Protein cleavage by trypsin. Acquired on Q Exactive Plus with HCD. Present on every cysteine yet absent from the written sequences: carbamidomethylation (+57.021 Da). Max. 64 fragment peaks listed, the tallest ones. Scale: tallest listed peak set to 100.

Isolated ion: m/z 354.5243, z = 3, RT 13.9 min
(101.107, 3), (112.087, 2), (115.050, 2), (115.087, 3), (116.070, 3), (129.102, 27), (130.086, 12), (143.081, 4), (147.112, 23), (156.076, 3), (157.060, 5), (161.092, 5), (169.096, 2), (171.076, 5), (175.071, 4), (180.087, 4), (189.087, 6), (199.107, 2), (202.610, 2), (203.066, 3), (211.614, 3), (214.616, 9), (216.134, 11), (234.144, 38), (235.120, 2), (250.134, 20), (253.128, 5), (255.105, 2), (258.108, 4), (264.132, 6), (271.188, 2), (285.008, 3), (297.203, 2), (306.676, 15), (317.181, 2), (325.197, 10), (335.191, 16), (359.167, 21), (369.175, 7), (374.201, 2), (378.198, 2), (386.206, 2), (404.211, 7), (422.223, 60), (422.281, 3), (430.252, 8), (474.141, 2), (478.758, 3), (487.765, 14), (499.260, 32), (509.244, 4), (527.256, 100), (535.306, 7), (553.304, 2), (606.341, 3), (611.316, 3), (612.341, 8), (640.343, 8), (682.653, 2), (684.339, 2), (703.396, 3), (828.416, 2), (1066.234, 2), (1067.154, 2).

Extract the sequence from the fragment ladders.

For precursor m/z 354.5243 and charge 3+: neutral mass 1060.551 Da.

y ladder from the C-terminus, baseline water + proton = 19.018:
y1 147.112: +128.094 = K
y2 234.144: +87.032 = S
y3 335.191: +101.047 = T
y4 422.223: +87.032 = S
y5 535.306: +113.083 = L/I
y6 606.341: +71.035 = A
y7 703.396: +97.055 = P
End of the y ladder to MH+: 358.16 = a stretch of undetermined residues

b series read N-terminus first; origin at a proton (1.007):
b2 203.066: +202.059 = maybe A + M, or D + S; order not shown
b3 359.167: +156.101 = R
b5 527.256: +168.089 = maybe A + P; order not shown
b6 640.343: +113.087 = L/I
b8 828.416: +188.073 = maybe G + M, or S + T; order not shown
Remainder from the last b ion to MH+ minus water: 215.13 = maybe K + S; order not shown

These singly charged ions give only part of the sequence: [202.059]RPALSTSK. Any L could be I.

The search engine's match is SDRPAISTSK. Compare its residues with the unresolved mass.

SD accounts for the 202.059 gap (calc. 202.059).
The whole peptide comes to 1060.551 Da, against 1060.551 measured.

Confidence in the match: confident, 99%
Annotation:
147.112 → y1
234.144 → y2
335.191 → y3
422.223 → y4
211.614 → y4^2
535.306 → y5
606.341 → y6
703.396 → y7
430.252 → y8^2
487.765 → y9^2
203.066 → b2
359.167 → b3
180.087 → b3^2
527.256 → b5
264.132 → b5^2
640.343 → b6
828.416 → b8
129.102 → y1-H2O
130.086 → y1-NH3
216.134 → y2-H2O
317.181 → y3-H2O
404.211 → y4-H2O
202.610 → y4-H2O^2
478.758 → y9-H2O^2
509.244 → b5-H2O
175.071 → a2
499.260 → a5
612.341 → a6
161.092 → int. ST-CO
169.096 → int. PA
171.076 → int. ST-H2O
189.087 → int. ST
325.197 → int. RPA
101.107 → imm. K
112.087 → imm. R-NH3